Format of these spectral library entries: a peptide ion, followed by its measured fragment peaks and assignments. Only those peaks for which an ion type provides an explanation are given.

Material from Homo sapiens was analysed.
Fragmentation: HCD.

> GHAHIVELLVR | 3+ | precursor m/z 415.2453
110.071|24 imm H
167.092|7 a2
175.118|33 y1
181.107|7 int(HA-CO)
195.087|18 b2
202.095|7 b4 2+
209.103|16 int(HA)
229.117|7 int(VE)
243.134|7 int(EL)
251.150|6 int(HI)
257.160|10 y2-NH3
258.636|14 b5 2+
266.124|21 b3
274.186|17 y2
308.171|10 b6 2+
322.187|10 int(AHI)
372.691|10 b7 2+
375.187|29 a4
387.270|39 y3
403.182|93 b4
488.272|22 a5
500.354|55 y4
516.266|43 b5
611.384|17 y5-H2O
615.334|6 b6
629.396|100 y5
728.464|42 y6
744.376|8 b7
841.550|8 y7
Match confidence: 99%